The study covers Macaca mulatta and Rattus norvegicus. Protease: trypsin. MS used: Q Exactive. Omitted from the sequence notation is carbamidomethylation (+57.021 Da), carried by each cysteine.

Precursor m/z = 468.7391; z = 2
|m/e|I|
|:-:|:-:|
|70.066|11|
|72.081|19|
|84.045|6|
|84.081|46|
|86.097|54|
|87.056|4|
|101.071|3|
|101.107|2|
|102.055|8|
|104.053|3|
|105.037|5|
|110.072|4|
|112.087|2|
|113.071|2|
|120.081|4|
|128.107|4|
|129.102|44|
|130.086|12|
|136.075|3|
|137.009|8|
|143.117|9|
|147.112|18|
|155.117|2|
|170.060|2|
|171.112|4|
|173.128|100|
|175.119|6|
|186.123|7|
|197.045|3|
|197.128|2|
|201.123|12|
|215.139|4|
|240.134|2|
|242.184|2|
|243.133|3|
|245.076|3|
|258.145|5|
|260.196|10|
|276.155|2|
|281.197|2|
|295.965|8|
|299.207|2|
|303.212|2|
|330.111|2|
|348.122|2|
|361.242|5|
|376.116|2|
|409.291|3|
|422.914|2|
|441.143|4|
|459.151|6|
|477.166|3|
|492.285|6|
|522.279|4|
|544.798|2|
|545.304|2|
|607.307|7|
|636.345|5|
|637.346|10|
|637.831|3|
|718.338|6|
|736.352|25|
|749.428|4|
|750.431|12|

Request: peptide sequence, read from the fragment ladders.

In neutral form, the 2+ precursor at m/z 468.7391 has a mass of 935.464 Da.

y series read C-terminus first; origin at water plus a proton (19.018):
y1 147.112: +128.094 = K
y2 260.196: +113.084 = L/I
y3 361.242: +101.046 = T
y4 492.285: +131.043 = M
y5 607.307: +115.022 = D
y6 736.352: +129.045 = E
From the final y ion to the full peptide (MH+): 200.12 = maybe L/I + S, or T + V; order not shown

Sequence with mass gaps: [200.12]EDMTLK. L stands for leucine or isoleucine, which have the same mass.

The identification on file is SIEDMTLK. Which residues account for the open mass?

SI accounts for the 200.12 gap (calc. 200.116).
Total: 935.463 Da calculated, 935.464 Da from the precursor.

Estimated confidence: near certain
Annotation:
a2 173.128
immonium L/I 86.097
immonium K-NH3 84.081
y1-H2O 129.102
y6 736.352
y1 147.112
b2 201.123
y1-NH3 130.086
y2 260.196
immonium E 102.055
y5 607.307
y6-H2O 718.338
immonium E-H2O 84.045
y4 492.285
y3 361.242
TL internal 215.139
ED internal 245.076
immonium M 104.053
EDMT internal 477.166
IE internal 243.133
y2-H2O 242.184
DMT-H2O internal 330.111
immonium K 101.107
DMT internal 348.122
EDM internal 376.116
TL-H2O internal 197.128